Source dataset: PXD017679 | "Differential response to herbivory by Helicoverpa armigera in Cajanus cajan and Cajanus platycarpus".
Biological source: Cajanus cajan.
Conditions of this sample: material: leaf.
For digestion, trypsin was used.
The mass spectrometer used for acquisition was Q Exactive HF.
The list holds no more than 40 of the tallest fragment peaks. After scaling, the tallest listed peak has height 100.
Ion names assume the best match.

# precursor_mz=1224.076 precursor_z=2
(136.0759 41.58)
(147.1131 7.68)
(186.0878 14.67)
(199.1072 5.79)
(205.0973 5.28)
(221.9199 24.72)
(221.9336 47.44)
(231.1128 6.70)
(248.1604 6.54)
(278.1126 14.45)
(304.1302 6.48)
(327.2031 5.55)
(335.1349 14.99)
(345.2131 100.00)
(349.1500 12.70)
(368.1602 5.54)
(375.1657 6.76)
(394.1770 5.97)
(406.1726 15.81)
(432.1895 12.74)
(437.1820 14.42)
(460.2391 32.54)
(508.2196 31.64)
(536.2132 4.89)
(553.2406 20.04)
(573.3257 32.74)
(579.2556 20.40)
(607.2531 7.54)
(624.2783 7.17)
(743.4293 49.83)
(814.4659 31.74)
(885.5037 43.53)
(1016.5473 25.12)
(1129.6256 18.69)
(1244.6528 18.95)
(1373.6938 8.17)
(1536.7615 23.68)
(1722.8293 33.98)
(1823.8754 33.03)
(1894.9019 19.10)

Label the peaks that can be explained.
136.08  imm(Y)
147.11  y1
186.09  internal NA
199.11  internal PT
205.10  b2
248.16  y2
278.11  internal YN
327.20  y3-H2O
335.13  internal GYN
345.21  y3
349.15  internal YNA
368.16  b3
406.17  internal GYNA
460.24  y4
536.21  b5-NH3
553.24  b5
573.33  y5
607.25  b6-NH3
624.28  b6
743.43  y7
814.47  y8
885.50  y9
1016.55  y10
1129.63  y11
1244.65  y12
1373.69  y13
1536.76  y14
1722.83  y16
1823.88  y17
1894.90  y18

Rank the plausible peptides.
FGYNAATGEYEDLMAAGIIDPTK
Estimated confidence: very strong
Alternatives: none in contention

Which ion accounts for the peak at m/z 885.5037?
The signal at m/z 885.5037 corresponds to y9, namely the last 9 residues (AAGIIDPTK), charge 1+.

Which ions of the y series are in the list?
y1, y2, y3, y4, y5, y7, y8, y9, y10, y11, y12, y13, y14, y16, y17 and y18.